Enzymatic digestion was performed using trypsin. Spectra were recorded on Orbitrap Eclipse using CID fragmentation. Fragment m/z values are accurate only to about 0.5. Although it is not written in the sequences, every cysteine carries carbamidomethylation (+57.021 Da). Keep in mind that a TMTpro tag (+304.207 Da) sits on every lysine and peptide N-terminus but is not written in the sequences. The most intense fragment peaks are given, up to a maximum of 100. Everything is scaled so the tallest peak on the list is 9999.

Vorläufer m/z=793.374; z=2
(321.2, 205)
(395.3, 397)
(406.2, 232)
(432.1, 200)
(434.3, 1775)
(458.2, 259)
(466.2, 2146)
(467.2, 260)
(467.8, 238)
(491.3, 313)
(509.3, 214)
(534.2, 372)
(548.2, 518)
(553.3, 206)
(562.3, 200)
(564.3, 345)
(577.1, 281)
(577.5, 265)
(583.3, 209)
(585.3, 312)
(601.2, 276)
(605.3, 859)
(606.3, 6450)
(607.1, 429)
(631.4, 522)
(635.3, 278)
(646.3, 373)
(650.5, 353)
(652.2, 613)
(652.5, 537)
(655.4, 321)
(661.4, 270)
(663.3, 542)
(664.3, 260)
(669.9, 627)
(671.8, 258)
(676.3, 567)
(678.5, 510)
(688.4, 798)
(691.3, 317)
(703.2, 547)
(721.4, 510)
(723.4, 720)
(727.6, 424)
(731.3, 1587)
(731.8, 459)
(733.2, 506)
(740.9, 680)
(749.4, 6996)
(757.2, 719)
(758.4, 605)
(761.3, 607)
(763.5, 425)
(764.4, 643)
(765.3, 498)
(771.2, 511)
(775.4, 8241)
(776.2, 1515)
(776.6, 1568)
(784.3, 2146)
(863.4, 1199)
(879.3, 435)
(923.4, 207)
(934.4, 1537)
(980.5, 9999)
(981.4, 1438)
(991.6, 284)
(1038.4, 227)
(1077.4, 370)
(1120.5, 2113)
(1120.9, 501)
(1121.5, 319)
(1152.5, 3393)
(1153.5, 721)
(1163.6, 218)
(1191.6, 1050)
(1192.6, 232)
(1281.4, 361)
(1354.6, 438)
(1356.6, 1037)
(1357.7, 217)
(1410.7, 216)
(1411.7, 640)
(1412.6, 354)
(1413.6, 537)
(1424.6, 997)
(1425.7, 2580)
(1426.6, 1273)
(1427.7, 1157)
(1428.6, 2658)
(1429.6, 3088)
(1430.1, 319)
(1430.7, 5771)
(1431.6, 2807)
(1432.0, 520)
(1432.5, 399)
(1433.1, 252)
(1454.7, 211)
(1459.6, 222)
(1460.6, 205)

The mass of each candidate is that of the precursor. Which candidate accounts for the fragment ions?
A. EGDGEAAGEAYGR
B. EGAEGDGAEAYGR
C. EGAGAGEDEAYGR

Answer: A (EGDGEAAGEAYGR). In terms of matched b and y ions, the counts are 20 for A, 16 for B and 13 for C.

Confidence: 99%
Peak assignments: 395.3 (y3); 466.2 (y4); 723.4 (y7); 923.4 (y9); 980.5 (y10); 1152.5 (y12); 434.3 (b1); 491.3 (b2); 606.3 (b3); 663.3 (b4); 863.4 (b6); 934.4 (b7); 991.6 (b8); 1120.5 (b9); 1191.6 (b10); 1354.6 (b11); 1411.7 (b12); 1077.4 (y11-H2O); 406.2 (a1); 764.4 (a5); 1163.6 (a10); 784.3 (prec-H2O++); 467.2 (y4 iso1); 607.1 (b3 iso1); 664.3 (b4 iso1); 981.4 (y10 iso1); 1153.5 (y12 iso1); 1192.6 (b10 iso1); 1412.6 (b12 iso1)